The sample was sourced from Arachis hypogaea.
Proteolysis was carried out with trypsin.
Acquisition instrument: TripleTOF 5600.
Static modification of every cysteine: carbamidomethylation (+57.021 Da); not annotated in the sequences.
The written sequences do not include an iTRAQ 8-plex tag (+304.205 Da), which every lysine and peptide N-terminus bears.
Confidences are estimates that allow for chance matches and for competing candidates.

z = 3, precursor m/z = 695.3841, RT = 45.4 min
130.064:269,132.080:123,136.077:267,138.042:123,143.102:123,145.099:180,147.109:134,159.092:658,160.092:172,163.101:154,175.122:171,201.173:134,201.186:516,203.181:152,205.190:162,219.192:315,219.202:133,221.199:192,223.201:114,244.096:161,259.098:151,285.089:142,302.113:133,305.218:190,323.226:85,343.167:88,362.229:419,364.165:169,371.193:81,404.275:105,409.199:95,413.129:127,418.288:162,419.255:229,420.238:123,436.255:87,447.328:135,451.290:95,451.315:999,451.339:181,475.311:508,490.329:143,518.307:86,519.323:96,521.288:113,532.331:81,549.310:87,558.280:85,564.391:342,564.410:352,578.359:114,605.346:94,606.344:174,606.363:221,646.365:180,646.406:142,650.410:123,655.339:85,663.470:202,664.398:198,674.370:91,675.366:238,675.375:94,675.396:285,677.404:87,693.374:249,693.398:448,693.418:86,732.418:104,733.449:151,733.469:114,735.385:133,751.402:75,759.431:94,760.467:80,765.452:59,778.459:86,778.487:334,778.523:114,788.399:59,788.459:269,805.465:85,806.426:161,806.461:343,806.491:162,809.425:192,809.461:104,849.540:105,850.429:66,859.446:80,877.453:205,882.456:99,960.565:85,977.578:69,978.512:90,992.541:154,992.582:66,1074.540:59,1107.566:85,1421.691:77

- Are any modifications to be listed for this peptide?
  No modifications to list.

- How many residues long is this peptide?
  Length: 13 residues.

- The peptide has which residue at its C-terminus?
  K = lysine.

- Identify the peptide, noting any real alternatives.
  - GIMSIWDQADVIK - firm

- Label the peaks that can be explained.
    451.315 y1
  159.092 W immonium
  475.311 b2
  693.398 b4
  362.229 b1
  564.410 y2
  806.461 b5
  778.487 y4
  788.459 b5-H2O
  606.363 b3
  663.470 y3
  992.541 b6
  447.328 a2
  578.359 a3
  849.540 y5
  675.375 b4-H2O
  1107.566 b7
  960.565 y6-NH3
  760.467 y4-H2O
  1421.691 b10
  977.578 y6